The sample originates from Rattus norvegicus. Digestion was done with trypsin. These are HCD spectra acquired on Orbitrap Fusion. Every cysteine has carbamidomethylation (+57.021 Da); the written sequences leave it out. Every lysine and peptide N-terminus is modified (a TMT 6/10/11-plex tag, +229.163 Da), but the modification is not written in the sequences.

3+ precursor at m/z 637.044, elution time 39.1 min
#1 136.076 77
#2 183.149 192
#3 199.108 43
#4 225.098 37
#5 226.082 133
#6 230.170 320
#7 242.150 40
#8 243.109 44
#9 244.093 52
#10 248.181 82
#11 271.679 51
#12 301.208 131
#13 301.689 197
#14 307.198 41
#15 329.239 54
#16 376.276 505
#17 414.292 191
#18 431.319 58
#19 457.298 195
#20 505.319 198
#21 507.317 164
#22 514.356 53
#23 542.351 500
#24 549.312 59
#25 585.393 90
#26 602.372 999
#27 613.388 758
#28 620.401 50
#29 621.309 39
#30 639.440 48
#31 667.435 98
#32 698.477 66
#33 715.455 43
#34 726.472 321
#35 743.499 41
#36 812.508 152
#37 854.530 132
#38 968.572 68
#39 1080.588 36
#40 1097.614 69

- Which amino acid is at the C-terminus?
  Lysine [K].

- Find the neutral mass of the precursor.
  Neutral mass: 1908.110 Da; formula: (m/z − 1.00728) × 3.

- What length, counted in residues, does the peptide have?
  The peptide is 13 residues long.

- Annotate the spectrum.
  602.372 [y3]; 613.388 [b4]; 376.276 [y1]; 542.351 [b3]; 726.472 [b5]; 230.170 [whole tag]; 505.319 [y2]; 301.689 [y3++]; 414.292 [b2]; 812.508 [y5]; 226.082 [internal-NE-H2O]; 854.530 [b6]; 301.208 [b1]; 585.393 [a4]; 1097.614 [b8]; 968.572 [b7]; 698.477 [a5]; 514.356 [a3]; 244.093 [internal-NE]; 243.109 [internal-QN]; 715.455 [y4]; 242.150 [internal-LQ]; 1080.588 [b8-NH3]

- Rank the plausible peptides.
    ALQALQNEPIPEK (99%)

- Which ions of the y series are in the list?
  y1, y2, y3, y4 and y5.

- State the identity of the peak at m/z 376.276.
  m/z: 376.276 | Ion: y1 | Description: the last residue (K), charge 1+

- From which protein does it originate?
  Double-stranded RNA-binding protein Staufen homolog 2 (Stau2, Q68SB1), residues 175 to 187 (not unique: other genes encoding it, 1).

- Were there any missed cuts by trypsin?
  No.